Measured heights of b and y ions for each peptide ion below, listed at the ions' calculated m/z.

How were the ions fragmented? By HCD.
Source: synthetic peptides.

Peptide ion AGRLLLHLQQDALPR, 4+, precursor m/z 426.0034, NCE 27
129.066 / 2 <b2>
136.589 / 3 <y2^2+>
175.119 / 23 <y1>
193.132 / 1 <y3^2+>
256.171 / 2 <b5^2+>
272.172 / 100 <y2>
285.167 / 1 <b3>
334.878 / 2 <b9^3+>
381.243 / 10 <b7^2+>
385.256 / 38 <y3>
398.251 / 2 <b4>
415.907 / 1 <b11^3+>
437.785 / 10 <b8^2+>
456.293 / 20 <y4>
501.814 / 37 <b9^2+>
511.335 / 5 <b5>
565.843 / 18 <b10^2+>
571.320 / 9 <y5>
623.357 / 75 <b11^2+>
624.419 / 7 <b6>
658.875 / 48 <b12^2+>
761.478 / 7 <b7>
874.562 / 4 <b8>

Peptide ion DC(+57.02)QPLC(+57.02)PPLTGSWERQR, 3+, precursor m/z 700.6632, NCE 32
175.119 / 6 <y1>
276.065 / 20 <b2>
303.178 / 2 <y2>
404.123 / 6 <b3>
459.279 / 3 <y3>
501.176 / 1 <b4>
615.323 / 7 <y10^2+>
663.849 / 55 <y11^2+>
743.865 / 21 <y12^2+>
800.407 / 11 <y13^2+>
848.933 / 100 <y14^2+>
912.962 / 7 <y15^2+>
918.454 / 1 <y7>
1326.691 / 3 <y11>

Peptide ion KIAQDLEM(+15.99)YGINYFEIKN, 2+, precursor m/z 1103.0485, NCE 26
242.186 / 39 <b2>
261.156 / 100 <y2>
313.223 / 11 <b3>
374.240 / 50 <y3>
441.282 / 11 <b4>
503.282 / 28 <y4>
556.309 / 33 <b5>
650.351 / 28 <y5>
669.393 / 22 <b6>
696.845 / 17 <b12^2+>
778.377 / 56 <b13^2+>
798.436 / 28 <b7>
813.414 / 17 <y6>
851.911 / 17 <b14^2+>
916.432 / 50 <b15^2+>
927.457 / 33 <y7>
945.471 / 17 <b8>
972.974 / 17 <b16^2+>
982.459 / 11 <y16^2+>
1037.022 / 11 <b17^2+>
1039.001 / 6 <y17^2+>
1040.541 / 6 <y8>
1097.563 / 28 <y9>
1108.534 / 28 <b9>
1165.556 / 6 <b10>
1260.626 / 17 <y10>
1278.640 / 28 <b11>
1392.683 / 11 <b12>
1407.661 / 6 <y11>

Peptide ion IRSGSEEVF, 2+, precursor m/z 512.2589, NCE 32
166.086 / 34 <y1>
265.155 / 6 <y2>
270.192 / 1 <b2>
315.664 / 1 <b6^2+>
380.185 / 2 <b7^2+>
414.246 / 2 <b4>
501.278 / 4 <b5>
630.321 / 18 <b6>
759.363 / 100 <b7>
858.432 / 20 <b8>